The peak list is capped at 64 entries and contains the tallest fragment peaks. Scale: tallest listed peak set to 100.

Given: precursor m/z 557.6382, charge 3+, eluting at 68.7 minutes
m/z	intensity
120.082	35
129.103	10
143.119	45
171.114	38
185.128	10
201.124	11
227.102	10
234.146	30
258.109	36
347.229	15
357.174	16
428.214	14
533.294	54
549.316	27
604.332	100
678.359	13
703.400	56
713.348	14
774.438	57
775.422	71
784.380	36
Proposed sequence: VAGEIGDAALAVAADISK, 0.99
Matched intensity: 76%
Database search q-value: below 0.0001
Marked peaks:
mz,ion
129.103,y1-H2O
143.119,a2
171.114,b2
185.128,internal AL
201.124,internal IS
234.146,y2
258.109,internal AGE
347.229,y3
357.174,b4
533.294,y5
604.332,y6
703.400,y7
713.348,b8
774.438,y8
784.380,b9

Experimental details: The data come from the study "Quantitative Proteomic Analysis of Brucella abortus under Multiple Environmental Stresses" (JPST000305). The sample was taken from Brucella abortus. The sample: strain: 104-M; material: cells. Digestion protease: trypsin. Instrument for these spectra: Q Exactive.